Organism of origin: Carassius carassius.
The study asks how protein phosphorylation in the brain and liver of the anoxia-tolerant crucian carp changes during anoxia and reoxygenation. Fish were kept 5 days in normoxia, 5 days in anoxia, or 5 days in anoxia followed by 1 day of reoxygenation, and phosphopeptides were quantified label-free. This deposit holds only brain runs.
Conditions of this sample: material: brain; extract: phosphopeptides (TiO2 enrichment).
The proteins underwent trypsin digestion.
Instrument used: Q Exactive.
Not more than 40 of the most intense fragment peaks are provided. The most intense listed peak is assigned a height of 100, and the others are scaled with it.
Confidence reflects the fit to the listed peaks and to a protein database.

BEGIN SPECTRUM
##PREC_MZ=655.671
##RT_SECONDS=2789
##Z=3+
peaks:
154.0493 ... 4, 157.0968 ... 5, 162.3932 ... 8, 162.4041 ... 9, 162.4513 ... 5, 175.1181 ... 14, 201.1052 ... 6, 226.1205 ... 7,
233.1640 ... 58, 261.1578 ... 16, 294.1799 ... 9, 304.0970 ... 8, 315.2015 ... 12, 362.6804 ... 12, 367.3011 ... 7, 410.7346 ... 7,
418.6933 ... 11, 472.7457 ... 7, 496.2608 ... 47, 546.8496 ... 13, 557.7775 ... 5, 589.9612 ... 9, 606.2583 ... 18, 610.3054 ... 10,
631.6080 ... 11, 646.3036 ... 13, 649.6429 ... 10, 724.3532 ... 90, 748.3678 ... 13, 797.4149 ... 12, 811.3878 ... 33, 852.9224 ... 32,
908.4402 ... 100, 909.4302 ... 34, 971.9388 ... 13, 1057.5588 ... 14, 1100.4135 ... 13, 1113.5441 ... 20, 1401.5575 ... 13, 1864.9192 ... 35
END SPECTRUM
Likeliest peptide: FILGKNPSEAPSPMPSHR
Posterior probability: 0.90
Alternative assignments: none in contention
Mods: none | Chemical formula: C87H137N25O25S | Monoisotopic mass: 1963.9938 Da | Explained intensity: 54% | Cleavages seen: 6 of 17 | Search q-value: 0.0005
Identified fragments: y1 = 175.1181; a2 = 233.1640; b2 = 261.1578; y6^2 = 362.6804; y4 = 496.2608; y6 = 724.3532; y7 = 811.3878; y16^2 = 852.9224; y8 = 908.4402; b10 = 1057.5588